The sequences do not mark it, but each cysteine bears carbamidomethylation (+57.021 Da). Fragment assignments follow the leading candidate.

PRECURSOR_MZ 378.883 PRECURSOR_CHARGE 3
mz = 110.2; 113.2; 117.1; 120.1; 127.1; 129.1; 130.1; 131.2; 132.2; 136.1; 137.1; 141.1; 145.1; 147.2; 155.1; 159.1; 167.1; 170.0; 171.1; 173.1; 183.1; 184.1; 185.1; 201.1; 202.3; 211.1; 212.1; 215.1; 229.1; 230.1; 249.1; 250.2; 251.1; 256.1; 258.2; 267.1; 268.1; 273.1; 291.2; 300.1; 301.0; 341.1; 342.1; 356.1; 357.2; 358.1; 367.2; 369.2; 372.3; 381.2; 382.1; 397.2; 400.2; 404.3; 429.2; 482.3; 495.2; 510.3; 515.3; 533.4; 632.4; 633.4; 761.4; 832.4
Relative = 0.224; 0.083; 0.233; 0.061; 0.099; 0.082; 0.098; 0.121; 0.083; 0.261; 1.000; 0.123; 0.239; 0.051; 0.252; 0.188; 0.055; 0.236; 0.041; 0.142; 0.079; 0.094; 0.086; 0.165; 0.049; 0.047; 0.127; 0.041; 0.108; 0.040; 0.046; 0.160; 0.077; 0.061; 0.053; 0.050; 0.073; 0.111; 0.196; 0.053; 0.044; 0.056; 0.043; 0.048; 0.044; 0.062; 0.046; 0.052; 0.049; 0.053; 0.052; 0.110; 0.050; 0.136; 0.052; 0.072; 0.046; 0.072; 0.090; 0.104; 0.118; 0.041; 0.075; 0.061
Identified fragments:
- y1, 155.1
- y2, 291.2
- y3, 404.3
- y4, 533.4
- y5, 632.4
- y6, 761.4
- y6²⁺, 381.2
- y7, 832.4
- b2, 145.1
- y1-H2O, 137.1
- y4-H2O, 515.3
- b2-H2O, 127.1
- b3-H2O, 184.1
- b5-H2O, 356.1
- a2, 117.1
- y5+i, 633.4
Best candidate: GSGTAEVELK[Label:13C(6)15N(2)]K[Label:13C(6)15N(2)]
Estimated probability: 99%
Runners-up: none
PTMs: a heavy SILAC label on K10 and a heavy SILAC label on K11
Molecular formula: C35[13C]12H83N9[15N]4O18
Calculated monoisotopic mass: 1133.6263 Da
Intensity explained: 41%
Bond coverage: 8 of 10
Taxon: Homo sapiens
Order taken from the database: G1-S2, G3-T4

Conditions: The sample was taken from Homo sapiens. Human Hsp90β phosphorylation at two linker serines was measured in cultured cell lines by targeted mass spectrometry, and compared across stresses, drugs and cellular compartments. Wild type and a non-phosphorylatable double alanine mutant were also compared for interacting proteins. Mass spectrometer used: Orbitrap Fusion. Expect fragment mass errors of up to 0.5 m/z.